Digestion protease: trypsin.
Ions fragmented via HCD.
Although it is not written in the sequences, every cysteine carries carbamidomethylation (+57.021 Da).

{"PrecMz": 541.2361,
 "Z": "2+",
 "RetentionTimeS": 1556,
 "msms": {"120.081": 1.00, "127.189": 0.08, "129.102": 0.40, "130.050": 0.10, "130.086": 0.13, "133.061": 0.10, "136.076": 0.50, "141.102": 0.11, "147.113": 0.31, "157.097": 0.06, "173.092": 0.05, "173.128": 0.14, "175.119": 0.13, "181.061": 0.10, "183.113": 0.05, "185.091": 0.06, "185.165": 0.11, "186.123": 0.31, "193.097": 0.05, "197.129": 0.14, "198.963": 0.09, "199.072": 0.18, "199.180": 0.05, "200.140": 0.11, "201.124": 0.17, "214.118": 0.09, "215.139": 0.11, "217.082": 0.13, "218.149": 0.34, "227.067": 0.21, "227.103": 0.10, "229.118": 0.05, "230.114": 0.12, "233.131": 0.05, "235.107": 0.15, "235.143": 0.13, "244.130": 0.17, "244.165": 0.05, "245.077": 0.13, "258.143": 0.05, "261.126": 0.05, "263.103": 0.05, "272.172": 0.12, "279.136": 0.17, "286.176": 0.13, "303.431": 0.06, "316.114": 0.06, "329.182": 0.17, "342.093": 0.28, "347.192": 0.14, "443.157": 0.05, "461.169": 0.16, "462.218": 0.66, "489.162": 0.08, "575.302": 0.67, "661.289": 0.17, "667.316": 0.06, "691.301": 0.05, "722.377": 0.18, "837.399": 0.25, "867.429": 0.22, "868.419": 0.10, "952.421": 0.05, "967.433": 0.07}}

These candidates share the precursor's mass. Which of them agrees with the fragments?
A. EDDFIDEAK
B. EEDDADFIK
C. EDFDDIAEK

Answer: A
b and y ion matches: 9 for A, 2 for B and 6 for C.

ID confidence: 0.99
Peak labels:
147.113	y1+ +K
218.149	y2+ +A
347.192	y3+ +E
462.218	y4+ +D
575.302	y5+ +I
722.377	y6+ +F
837.399	y7+ +D
952.421	y8+ +D
245.077	b2+ +ED
129.102	y1-H2O+
130.086	y1-NH3+
200.140	y2-H2O+
201.124	y2-NH3+
329.182	y3-H2O+
227.067	b2-H2O+
342.093	b3-H2O+
489.162	b4-H2O+
217.082	a2+
229.118	internal ID
235.107	internal DF-CO
263.103	internal DF
316.114	internal DEA
120.081	immonium F